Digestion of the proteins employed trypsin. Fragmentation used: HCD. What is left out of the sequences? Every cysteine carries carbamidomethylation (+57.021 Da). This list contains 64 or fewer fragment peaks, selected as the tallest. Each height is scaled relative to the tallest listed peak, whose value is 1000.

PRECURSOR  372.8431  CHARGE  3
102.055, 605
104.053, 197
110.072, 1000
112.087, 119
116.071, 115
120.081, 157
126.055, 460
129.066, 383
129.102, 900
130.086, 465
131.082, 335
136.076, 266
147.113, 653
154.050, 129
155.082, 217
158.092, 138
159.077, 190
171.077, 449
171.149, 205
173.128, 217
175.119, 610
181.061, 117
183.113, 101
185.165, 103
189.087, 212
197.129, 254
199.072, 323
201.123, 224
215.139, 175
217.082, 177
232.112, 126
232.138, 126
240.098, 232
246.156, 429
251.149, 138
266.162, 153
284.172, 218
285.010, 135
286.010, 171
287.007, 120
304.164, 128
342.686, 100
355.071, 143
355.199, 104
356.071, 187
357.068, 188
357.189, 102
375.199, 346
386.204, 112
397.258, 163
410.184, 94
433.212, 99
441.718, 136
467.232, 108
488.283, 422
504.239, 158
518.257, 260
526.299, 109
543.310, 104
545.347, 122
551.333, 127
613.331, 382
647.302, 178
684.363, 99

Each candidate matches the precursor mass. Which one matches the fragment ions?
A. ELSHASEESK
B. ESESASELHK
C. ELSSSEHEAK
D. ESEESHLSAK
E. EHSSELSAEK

ESESASELHK, listed as B. Matched b and y ions: 2 for A, 9 for B, 2 for C, 3 for D and 1 for E.

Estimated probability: 99%
Interpreted peaks: 102.06 a1, 110.07 imm H, 129.10 y1-H2O, 130.09 y1-NH3, 147.11 y1, 189.09 a2, 199.07 b2-H2O, 217.08 b2, 266.16 y2-H2O, 284.17 y2, 342.69 y6++, 386.20 y7++, 397.26 y3, 441.72 y8-H2O++, 526.30 y4, 613.33 y5, 684.36 y6